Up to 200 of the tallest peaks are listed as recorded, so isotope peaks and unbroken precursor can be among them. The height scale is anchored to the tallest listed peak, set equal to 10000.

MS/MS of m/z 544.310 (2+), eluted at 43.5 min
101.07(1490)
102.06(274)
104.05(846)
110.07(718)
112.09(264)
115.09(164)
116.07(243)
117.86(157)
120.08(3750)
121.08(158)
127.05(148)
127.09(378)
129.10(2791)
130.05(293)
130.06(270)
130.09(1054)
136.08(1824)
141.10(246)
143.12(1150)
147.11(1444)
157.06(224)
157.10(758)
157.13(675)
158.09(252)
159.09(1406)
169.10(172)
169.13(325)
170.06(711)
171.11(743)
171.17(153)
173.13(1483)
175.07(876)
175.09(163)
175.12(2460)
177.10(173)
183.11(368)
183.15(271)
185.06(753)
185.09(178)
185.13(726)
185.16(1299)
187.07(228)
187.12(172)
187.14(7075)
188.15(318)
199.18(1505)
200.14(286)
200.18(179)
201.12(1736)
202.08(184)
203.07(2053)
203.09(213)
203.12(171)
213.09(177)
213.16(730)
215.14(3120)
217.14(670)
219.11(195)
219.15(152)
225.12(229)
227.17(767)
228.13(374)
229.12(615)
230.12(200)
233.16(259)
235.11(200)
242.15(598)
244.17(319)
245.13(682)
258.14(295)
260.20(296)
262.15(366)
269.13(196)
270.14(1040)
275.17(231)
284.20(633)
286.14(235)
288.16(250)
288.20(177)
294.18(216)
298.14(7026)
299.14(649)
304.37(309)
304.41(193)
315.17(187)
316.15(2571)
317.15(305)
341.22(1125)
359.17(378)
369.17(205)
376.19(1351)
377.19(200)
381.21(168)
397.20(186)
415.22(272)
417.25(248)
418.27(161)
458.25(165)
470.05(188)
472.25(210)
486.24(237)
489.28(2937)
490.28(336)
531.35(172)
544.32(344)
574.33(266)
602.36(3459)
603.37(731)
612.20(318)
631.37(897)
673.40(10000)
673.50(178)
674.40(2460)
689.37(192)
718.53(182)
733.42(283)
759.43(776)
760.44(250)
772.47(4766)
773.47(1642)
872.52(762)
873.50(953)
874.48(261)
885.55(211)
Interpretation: DSLVALLNSR
Match probability: 0.99
Next best: none found
Formula: C46H82N14O16; Calculated monoisotopic mass: 1086.6033 Da; Share of listed intensity explained: 57%; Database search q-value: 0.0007; From protein: Uncharacterized protein (PCOR1329_LOCUS47673, A0ABN9UDL9); Order taken from the database: D1-S2
Fragment ions: 175.12 (y1+ +R), 262.15 (y2+ +S), 376.19 (y3+ +N), 489.28 (y4+ +L), 602.36 (y5+ +L), 673.40 (y6+ +A), 772.47 (y7+ +V), 885.55 (y8+ +L), 203.07 (b2+ +DS), 316.15 (b3+ +L), 415.22 (b4+ +V), 158.09 (y1-NH3+), 245.13 (y2-NH3+), 359.17 (y3-NH3+), 472.25 (y4-NH3+), 185.06 (b2-H2O+), 298.14 (b3-H2O+), 397.20 (b4-H2O+), 175.07 (a2+), 288.16 (a3+), 143.12 (int VA-CO), 157.13 (int AL-CO), 171.11 (int VA), 173.13 (int SL-CO), 183.11 (int SL-H2O), 185.13 (int AL), 185.16 (int LV-CO), 199.18 (int LL-CO), 200.14 (int LN-CO), 201.12 (int SL), 202.08 (int NS), 213.16 (int LV), 227.17 (int LL), 228.13 (int LN), 284.20 (int LVA), 315.17 (int LNS), 341.22 (int LLN), 112.09 (imm(R-NH3)), 200.18 (int LL-CO M+1), 299.14 (b3-H2O+ M+1), 317.15 (b3+ M+1), 377.19 (y3+ M+1), 490.28 (y4+ M+1), 603.37 (y5+ M+1), 674.40 (y6+ M+1), 773.47 (y7+ M+1)

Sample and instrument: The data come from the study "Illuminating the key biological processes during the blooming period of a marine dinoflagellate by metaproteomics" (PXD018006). This sample is of Prorocentrum donghaiense origin. The sample: material: cells (field phytoplankton); setting: coastal sea, dinoflagellate bloom area; extract: tryptic peptides, high-pH reversed-phase fraction. enzyme=trypsin. Precursors were fragmented using HCD; instrument: Q Exactive HF.